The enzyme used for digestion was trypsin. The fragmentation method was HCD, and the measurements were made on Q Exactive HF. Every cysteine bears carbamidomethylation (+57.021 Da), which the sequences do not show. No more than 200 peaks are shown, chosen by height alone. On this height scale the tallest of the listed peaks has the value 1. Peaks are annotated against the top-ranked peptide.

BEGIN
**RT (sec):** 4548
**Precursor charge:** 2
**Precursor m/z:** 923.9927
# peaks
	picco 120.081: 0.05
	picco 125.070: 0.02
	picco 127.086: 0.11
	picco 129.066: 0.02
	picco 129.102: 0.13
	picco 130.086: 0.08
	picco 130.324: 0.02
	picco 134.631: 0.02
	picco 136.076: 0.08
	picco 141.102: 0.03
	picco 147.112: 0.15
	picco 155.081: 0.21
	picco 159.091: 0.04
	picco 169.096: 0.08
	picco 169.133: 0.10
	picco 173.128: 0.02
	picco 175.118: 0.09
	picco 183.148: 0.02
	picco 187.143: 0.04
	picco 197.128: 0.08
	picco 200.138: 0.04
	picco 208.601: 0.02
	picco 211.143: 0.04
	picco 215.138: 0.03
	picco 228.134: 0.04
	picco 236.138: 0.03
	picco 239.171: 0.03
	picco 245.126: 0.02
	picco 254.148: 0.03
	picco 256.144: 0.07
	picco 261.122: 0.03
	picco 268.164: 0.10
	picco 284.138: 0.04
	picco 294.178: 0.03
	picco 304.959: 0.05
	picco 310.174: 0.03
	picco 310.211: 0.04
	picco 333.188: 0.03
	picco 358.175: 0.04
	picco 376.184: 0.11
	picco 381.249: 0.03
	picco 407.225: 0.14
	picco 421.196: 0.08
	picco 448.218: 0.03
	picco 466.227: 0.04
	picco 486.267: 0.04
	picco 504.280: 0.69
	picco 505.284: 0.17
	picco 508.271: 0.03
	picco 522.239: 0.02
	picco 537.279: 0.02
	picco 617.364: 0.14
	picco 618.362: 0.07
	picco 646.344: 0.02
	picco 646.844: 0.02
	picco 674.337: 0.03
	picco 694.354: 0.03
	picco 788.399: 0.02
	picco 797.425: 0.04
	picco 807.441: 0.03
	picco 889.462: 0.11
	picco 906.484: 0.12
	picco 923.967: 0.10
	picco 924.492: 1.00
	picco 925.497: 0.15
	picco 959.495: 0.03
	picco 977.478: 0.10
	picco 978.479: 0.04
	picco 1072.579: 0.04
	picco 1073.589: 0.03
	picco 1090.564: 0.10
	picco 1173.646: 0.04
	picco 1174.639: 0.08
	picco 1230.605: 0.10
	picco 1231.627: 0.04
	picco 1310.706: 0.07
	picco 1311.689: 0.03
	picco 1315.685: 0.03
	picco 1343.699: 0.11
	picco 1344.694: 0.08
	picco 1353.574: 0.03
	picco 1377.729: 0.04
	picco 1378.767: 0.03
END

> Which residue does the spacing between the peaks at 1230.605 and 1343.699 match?
A difference of 113.094 is observed; it matches leucine or isoleucine (L/I), residue mass 113.084.

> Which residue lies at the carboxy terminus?
Residue: lysine (K).

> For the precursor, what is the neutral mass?
Evaluating 2 × (m/z − 1.00728) gives 1845.971 Da.

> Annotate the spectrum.
a2 127.086
y1-H2O 129.102
y1-NH3 130.086
immonium Y 136.076
y1 147.112
b2 155.081
immonium W 159.091
PV-CO internal 169.133
LP-CO internal 183.148
TI-CO internal 187.143
PV internal 197.128
IN-CO internal 200.138
LP internal 211.143
TI internal 215.138
IN internal 228.134
b3-H2O 236.138
b3 254.148
PW-CO internal 256.144
PY internal 261.122
PW internal 284.138
PVP internal 294.178
y2 310.174
b4-H2O 333.188
PPY internal 358.175
y3 407.225
PWH internal 421.196
y4-H2O 486.267
y4 504.280
y4 M+1 505.284
b5 537.279
y5 617.364
y5 M+1 618.362
a6 646.344
b6 674.337
y13++ 797.425
y10 1173.646
b11 1230.605
y11 1310.706
b12 1343.699
b12 M+1 1344.694

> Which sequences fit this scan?
GPVPWHTINLDLPPYK
Match probability: 0.99

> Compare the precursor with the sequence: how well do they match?
-3.7 ppm, based on a calculated m/z of 923.9962.

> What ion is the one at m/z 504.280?
Ion: y4. m/z: 504.280. Corresponds to the last 4 residues (PPYK), charge 1+.

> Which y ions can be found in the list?
y1, y2, y3, y4, y5, y10, y11 and y13.

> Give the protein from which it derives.
Acid ceramidase (Asah1, Q9WV54), residues 44 to 59.